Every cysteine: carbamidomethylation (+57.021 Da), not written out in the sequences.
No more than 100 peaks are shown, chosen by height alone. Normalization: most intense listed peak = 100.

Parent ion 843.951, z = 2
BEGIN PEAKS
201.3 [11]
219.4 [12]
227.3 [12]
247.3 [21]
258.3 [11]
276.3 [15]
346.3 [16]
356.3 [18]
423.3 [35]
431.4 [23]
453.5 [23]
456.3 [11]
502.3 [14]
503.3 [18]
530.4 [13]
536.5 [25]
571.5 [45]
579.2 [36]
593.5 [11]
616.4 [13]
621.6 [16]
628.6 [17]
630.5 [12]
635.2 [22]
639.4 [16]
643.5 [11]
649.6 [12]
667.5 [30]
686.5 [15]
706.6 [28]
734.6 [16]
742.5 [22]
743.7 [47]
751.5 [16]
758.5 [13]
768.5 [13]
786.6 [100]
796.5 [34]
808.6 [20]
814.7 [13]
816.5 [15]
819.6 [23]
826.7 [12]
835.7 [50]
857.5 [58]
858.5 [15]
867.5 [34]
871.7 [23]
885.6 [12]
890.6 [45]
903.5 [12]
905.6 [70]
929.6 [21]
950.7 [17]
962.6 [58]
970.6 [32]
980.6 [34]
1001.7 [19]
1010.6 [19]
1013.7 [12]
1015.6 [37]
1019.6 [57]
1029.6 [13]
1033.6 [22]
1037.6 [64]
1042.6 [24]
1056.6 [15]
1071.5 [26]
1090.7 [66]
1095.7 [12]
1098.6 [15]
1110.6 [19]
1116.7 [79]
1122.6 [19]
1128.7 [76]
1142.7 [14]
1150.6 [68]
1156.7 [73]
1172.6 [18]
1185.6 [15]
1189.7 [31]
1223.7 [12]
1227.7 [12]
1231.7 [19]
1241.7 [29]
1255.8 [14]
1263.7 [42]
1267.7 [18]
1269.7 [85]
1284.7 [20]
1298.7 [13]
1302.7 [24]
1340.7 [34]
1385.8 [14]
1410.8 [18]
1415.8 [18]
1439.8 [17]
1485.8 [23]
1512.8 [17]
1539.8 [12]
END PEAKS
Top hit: DRIADNMLQQLLTR (low, 50%) or DRIADNMLQQILTR (low, 50%)
Measured neutral mass: 1685.887 Da
What each peak is (first sequence): {"276.3": "y_2+", "502.3": "y_4+", "630.5": "y_5+", "758.5": "y_6+", "871.7": "y_7+", "1116.7": "y_9+", "1231.7": "y_10+", "616.4": "y_10++", "1302.7": "y_11+", "1415.8": "y_12+", "786.6": "y_13++", "456.3": "b_4+", "571.5": "b_5+", "816.5": "b_7+", "929.6": "b_8+", "1185.6": "b_10+", "1298.7": "b_11+", "1512.8": "b_13+", "1098.6": "y_9-H2O+", "667.5": "b_6-H2O+"}

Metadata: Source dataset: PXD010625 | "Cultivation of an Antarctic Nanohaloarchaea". The sample: run type: fraction series; organism: Candidatus Nanohaloarchaeum antarcticus with Halorubrum lacusprofundi (enrichment co-culture); material: cells (whole cell protein extract); extract: SDS-PAGE gel slice, in-gel trypsin digest; fraction: gel slice 52-95 kDa. Protein digestion was performed with trypsin. The instrument used was Orbitrap Fusion Lumos. Fragment m/z values are accurate only to about 0.5.